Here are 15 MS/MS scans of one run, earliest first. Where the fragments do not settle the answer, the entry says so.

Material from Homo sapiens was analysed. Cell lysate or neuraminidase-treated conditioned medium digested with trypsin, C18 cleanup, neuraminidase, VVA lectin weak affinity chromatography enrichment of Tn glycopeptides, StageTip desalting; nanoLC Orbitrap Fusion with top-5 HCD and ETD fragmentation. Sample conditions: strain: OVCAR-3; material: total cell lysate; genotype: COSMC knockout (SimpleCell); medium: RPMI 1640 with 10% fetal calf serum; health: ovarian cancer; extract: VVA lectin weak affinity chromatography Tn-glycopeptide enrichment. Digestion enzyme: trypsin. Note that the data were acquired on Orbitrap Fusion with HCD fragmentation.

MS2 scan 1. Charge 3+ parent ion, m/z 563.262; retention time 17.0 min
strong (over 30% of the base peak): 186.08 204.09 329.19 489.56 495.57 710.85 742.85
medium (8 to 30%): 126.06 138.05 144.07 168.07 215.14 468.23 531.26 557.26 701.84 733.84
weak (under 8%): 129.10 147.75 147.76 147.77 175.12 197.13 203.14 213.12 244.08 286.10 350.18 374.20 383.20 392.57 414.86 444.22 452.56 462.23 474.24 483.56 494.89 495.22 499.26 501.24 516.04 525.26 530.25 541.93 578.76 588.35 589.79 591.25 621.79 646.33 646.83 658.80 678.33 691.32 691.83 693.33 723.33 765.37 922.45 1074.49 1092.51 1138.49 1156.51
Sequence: EIEQRHT(+203.08)M(+15.99)DGPR (prob. 0.90)
Cleavages seen: 7 of 11 | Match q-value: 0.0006 | From protein: Heparan sulfate 2-O-sulfotransferase 1 (HS2ST1, Q7LGA3) | Residues: 52-63
Peaks accounted for:
mz,ion
175.12,y1 +R
329.19,y3 +GP
444.22,y4 +D
591.25,y5 +M(+15.99)
557.26,y9^2
621.79,y10^2 +E
414.86,y10^3
678.33,y11^2 +I
452.56,y11^3
1156.51,b9
578.76,b9^2
765.37,y7-CH4SO
525.26,y9-CH4SO^2
589.79,y10-CH4SO^2
646.33,y11-CH4SO^2
1092.51,b9-CH4SO
1138.49,b9-H2O
215.14,a2
138.05,oxonium HexNAc fragment
144.07,oxonium HexNAc fragment
168.07,oxonium HexNAc-2H2O
186.08,oxonium HexNAc-H2O
204.09,oxonium HexNAc
495.57,Y0^3
742.85,Y0^2
541.93,p-CH4SO^3
646.83,y11-CH4SO^2+i

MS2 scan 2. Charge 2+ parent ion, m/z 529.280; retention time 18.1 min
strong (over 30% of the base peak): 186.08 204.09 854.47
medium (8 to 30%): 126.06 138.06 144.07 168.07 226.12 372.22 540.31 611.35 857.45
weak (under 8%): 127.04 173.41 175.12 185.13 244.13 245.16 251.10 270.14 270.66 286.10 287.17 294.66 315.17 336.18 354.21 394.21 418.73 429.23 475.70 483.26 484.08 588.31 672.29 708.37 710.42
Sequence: GS(+203.08)VAPAPGAK (prob. 0.90)
Cleavages seen: 5 of 9 | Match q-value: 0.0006 | From protein: Xyloside xylosyltransferase 1 (XXYLT1, Q8NBI6) | Residues: 76-85
Peaks accounted for:
mz,ion
372.22,y4
540.31,y6 +PA
270.66,y6^2
611.35,y7 +A
710.42,y8 +V
244.13,b3 +GSV
315.17,b4 +A
483.26,b6 +PA
708.37,b9 +PGA
354.21,y4-H2O
226.12,b3-H2O
394.21,b5-H2O
287.17,a4
138.06,oxonium HexNAc fragment
144.07,oxonium HexNAc fragment
168.07,oxonium HexNAc-2H2O
186.08,oxonium HexNAc-H2O
204.09,oxonium HexNAc
854.47,Y0

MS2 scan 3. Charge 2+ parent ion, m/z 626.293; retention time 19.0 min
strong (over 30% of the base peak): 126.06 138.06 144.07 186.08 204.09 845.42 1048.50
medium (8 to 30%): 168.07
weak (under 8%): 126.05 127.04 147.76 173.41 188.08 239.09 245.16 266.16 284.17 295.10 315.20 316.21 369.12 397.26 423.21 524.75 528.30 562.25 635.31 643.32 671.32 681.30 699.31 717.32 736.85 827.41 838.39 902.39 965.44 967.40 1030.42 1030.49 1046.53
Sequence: TTDMLHK with O-linked sugar of composition HexNAc2 (+406.159 Da); the site is not settled (prob. 0.90)
Peaks accounted for:
mz,ion
284.17,y2 +HK
397.26,y3 +L
528.30,y4 +M
643.32,y5 +D
562.25,b5
699.31,b6 +H
266.16,y2-H2O
681.30,b6-H2O
671.32,a6
138.06,oxonium HexNAc fragment
144.07,oxonium HexNAc fragment
168.07,oxonium HexNAc-2H2O
186.08,oxonium HexNAc-H2O
204.09,oxonium HexNAc
423.21,Y0^2
524.75,Y1^2
845.42,Y0
1048.50,Y1

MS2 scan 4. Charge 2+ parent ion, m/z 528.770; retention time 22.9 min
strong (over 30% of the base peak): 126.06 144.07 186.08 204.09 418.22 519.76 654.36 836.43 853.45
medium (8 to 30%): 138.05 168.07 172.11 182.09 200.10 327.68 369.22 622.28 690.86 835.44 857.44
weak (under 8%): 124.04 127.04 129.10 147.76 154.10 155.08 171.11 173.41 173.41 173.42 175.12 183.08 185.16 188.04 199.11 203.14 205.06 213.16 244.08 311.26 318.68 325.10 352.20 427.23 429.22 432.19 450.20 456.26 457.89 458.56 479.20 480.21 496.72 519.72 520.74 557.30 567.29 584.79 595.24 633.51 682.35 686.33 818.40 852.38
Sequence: QAPTSPPR with O-linked sugar of composition HexNAc1 (+203.079 Da) (unlocalised) (prob. 0.90)
Peaks accounted for:
mz,ion
175.12,y1 +R
369.22,y3 +PP
456.26,y4 +S
557.30,y5 +T
654.36,y6 +P
327.68,y6^2
200.10,b2 +QA
352.20,y3-NH3
318.68,y6-H2O^2
182.09,b2-H2O
183.08,b2-NH3
172.11,a2
138.05,oxonium HexNAc fragment
144.07,oxonium HexNAc fragment
168.07,oxonium HexNAc-2H2O
186.08,oxonium HexNAc-H2O
204.09,oxonium HexNAc
427.23,Y0^2
853.45,Y0
171.11,PT-CO internal
199.11,PT internal

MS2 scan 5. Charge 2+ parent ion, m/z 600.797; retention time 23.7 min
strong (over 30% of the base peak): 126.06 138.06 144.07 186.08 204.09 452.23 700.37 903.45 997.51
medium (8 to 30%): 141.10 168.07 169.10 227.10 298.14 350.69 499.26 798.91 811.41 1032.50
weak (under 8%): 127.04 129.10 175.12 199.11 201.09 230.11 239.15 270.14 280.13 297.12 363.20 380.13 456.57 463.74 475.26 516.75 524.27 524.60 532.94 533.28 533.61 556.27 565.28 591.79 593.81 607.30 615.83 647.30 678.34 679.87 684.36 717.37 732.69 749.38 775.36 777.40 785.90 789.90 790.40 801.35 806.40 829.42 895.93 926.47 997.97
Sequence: APEPGAAT(+203.08)QR (prob. 0.90)
Cleavages seen: 5 of 9 | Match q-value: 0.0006 | From protein: Protein HEG homolog 1 (HEG1, Q9ULI3) | Residues: 84-93
Peaks accounted for:
mz,ion
175.12,y1 +R
475.26,y4 +ATQ
700.37,y7 +PGA
350.69,y7^2
829.42,y8 +E
926.47,y9 +P
463.74,y9^2
169.10,b2 +AP
298.14,b3 +E
811.41,y8-H2O
280.13,b3-H2O
141.10,a2
270.14,a3
138.06,oxonium HexNAc fragment
144.07,oxonium HexNAc fragment
168.07,oxonium HexNAc-2H2O
186.08,oxonium HexNAc-H2O
204.09,oxonium HexNAc
499.26,Y0^2
997.51,Y0
199.11,PE-CO internal
227.10,PE internal
230.11,TQ internal

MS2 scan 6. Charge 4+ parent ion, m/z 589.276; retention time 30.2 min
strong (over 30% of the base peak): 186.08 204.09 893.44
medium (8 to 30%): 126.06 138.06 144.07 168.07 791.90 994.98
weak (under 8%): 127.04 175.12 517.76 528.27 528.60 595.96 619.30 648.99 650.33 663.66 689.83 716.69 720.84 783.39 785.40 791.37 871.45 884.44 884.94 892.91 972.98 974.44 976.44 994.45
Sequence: no peptide assigned

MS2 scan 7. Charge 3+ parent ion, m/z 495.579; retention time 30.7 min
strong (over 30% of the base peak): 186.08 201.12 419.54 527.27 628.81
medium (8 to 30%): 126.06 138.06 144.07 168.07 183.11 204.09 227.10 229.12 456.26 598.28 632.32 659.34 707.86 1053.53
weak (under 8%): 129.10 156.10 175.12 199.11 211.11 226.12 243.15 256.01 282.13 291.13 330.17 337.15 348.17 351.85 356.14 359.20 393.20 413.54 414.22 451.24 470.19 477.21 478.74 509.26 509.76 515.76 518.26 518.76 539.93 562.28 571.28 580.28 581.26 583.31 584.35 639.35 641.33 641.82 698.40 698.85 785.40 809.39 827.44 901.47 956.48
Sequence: EVPEENKPPS(+203.08)R (prob. 0.90)
Cleavages seen: 8 of 10 | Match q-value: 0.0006 | From protein: Solute carrier family 38 member 10 (SLC38A10, Q9HBR0) | Residues: 515-525
Peaks accounted for:
mz,ion
175.12,y1 +R
359.20,y3 +PS
456.26,y4 +P
584.35,y5 +K
698.40,y6 +N
827.44,y7 +E
414.22,y7^2
956.48,y8 +E
478.74,y8^2
1053.53,y9 +P
527.27,y9^2
351.85,y9^3
229.12,b2 +EV
518.26,y9-H2O^2
518.76,y9-NH3^2
211.11,b2-H2O
201.12,a2
138.06,oxonium HexNAc fragment
144.07,oxonium HexNAc fragment
168.07,oxonium HexNAc-2H2O
186.08,oxonium HexNAc-H2O
204.09,oxonium HexNAc
641.33,Y0^2
199.11,PE-CO internal
227.10,PE internal
243.15,NK internal
356.14,PEE internal
470.19,PEEN internal
598.28,PEENK internal
641.82,Y0^2+i

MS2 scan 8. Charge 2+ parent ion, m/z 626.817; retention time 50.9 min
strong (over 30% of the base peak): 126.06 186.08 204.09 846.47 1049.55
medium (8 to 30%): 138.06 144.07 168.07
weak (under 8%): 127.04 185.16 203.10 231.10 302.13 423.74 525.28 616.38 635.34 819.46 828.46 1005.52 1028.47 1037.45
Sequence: not identified

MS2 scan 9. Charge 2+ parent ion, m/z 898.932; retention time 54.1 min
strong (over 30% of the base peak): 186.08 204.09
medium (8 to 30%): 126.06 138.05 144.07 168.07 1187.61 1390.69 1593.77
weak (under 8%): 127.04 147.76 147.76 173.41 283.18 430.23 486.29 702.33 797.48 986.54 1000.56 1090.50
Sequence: no confident match

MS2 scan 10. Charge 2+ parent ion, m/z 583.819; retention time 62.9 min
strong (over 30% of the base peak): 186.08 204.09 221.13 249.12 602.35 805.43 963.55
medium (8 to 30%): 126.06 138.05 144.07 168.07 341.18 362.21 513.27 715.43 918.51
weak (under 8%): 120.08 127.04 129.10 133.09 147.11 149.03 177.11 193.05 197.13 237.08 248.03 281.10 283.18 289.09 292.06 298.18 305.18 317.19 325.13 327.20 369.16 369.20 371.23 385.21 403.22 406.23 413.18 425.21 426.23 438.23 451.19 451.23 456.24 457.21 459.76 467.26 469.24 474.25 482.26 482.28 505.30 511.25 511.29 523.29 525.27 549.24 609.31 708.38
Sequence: TFIPVTSAK with O-linked sugar of composition HexNAc1 (+203.079 Da); the site is not settled (prob. 0.90)
Peaks accounted for:
mz,ion
147.11,y1 +K
305.18,y3 +SA
406.23,y4 +T
505.30,y5 +V
602.35,y6 +P
715.43,y7 +I
249.12,b2 +TF
362.21,b3 +I
129.10,y1-H2O
221.13,a2
138.05,oxonium HexNAc fragment
144.07,oxonium HexNAc fragment
168.07,oxonium HexNAc-2H2O
186.08,oxonium HexNAc-H2O
204.09,oxonium HexNAc
482.28,Y0^2
963.55,Y0
197.13,PV internal
298.18,PVT internal
385.21,PVTS internal
456.24,PVTSA internal
120.08,Imm-F

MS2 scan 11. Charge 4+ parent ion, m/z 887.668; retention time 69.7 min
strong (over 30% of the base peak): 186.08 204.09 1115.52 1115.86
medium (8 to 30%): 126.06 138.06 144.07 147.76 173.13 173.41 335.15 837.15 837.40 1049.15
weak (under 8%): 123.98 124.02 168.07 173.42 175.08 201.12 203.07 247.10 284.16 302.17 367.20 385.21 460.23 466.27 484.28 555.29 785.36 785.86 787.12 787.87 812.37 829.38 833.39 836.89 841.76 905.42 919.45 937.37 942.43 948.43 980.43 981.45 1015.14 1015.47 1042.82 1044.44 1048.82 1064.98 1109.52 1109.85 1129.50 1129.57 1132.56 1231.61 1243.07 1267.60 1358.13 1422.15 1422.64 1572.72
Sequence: no confident match

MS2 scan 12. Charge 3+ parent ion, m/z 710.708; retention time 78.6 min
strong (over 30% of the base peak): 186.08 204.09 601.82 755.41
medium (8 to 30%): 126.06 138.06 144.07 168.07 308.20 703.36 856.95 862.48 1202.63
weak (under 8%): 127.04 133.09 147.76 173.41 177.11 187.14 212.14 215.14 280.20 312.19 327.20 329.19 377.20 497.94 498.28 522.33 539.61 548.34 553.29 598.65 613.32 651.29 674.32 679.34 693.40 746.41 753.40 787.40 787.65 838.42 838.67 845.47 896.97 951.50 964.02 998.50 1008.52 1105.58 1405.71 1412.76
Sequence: TLPPLPPGPTPAQQPGR with O-linked sugar of composition HexNAc2 (+406.159 Da) (unlocalised) (prob. 0.90)
Peaks accounted for:
mz,ion
329.19,y3 +PGR
753.40,y7
377.20,y7^2
951.50,y9 +PT
1008.52,y10 +G
1105.58,y11 +P
553.29,y11^2
1202.63,y12 +P
601.82,y12^2
1412.76,y14 +PL
755.41,y15^2 +P
215.14,b2 +TL
312.19,b3 +P
522.33,b5 +PL
746.41,y15-H2O^2
187.14,a2
138.06,oxonium HexNAc fragment
144.07,oxonium HexNAc fragment
168.07,oxonium HexNAc-2H2O
186.08,oxonium HexNAc-H2O
204.09,oxonium HexNAc
862.48,Y0^2
964.02,Y1^2
308.20,LPP internal

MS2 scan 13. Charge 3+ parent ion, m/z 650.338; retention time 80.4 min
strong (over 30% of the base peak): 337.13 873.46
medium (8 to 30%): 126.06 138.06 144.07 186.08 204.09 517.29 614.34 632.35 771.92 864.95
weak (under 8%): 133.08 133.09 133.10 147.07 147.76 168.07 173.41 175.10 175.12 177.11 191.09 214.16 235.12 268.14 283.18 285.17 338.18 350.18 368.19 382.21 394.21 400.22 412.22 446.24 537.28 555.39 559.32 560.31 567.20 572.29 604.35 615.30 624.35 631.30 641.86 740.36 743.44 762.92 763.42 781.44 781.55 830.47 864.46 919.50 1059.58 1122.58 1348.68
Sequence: unknown

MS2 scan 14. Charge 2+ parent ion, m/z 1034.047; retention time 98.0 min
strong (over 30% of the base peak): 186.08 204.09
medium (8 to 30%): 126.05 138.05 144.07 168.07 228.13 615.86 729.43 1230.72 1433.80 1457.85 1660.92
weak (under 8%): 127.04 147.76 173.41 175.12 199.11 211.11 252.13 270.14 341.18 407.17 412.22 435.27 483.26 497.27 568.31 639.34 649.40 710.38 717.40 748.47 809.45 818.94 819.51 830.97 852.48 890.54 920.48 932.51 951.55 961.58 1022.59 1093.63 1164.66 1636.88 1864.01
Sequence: VQPTAAAAVTLFLR + O-linked sugar of composition HexNAc3 (+609.238 Da) (site open) (prob. 0.90)
Peaks accounted for:
mz,ion
175.12,y1 +R
435.27,y3 +FL
649.40,y5 +TL
748.47,y6 +V
819.51,y7 +A
890.54,y8 +A
961.58,y9 +A
1230.72,y12 +PTA
615.86,y12^2
228.13,b2 +VQ
497.27,b5 +PTA
568.31,b6 +A
639.34,b7 +A
710.38,b8 +A
809.45,b9 +V
211.11,b2-NH3
138.05,oxonium HexNAc fragment
144.07,oxonium HexNAc fragment
168.07,oxonium HexNAc-2H2O
186.08,oxonium HexNAc-H2O
204.09,oxonium HexNAc
729.43,Y0^2
830.97,Y1^2
1457.85,Y0
1660.92,Y1
199.11,PT internal
252.13,PTA-H2O internal
270.14,PTA internal
341.18,PTAA internal
412.22,PTAAA internal
483.26,PTAAAA internal

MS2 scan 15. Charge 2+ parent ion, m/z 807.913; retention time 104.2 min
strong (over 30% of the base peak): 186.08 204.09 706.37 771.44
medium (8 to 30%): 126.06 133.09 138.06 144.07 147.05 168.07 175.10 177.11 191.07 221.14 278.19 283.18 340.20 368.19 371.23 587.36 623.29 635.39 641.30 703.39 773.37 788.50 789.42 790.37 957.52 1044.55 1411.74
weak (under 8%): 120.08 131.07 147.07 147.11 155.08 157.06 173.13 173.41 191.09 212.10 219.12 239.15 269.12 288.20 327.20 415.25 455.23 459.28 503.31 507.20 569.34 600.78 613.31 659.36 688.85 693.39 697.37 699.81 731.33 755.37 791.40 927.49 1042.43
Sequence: GPGGVSWPSPPFVK and O-linked sugar of composition HexNAc1 (+203.079 Da), position not fixed by the fragments (prob. 0.90)
Peaks accounted for:
mz,ion
147.11,y1 +K
587.36,y5
771.44,y7 +PS
957.52,y8 +W
1044.55,y9 +S
155.08,b2 +GP
212.10,b3 +G
269.12,b4 +G
368.19,b5 +V
455.23,b6 +S
641.30,b7 +W
623.29,b7-H2O
340.20,a5
613.31,a7
138.06,oxonium HexNAc fragment
144.07,oxonium HexNAc fragment
168.07,oxonium HexNAc-2H2O
186.08,oxonium HexNAc-H2O
204.09,oxonium HexNAc
706.37,Y0^2
1411.74,Y0
120.08,Imm-F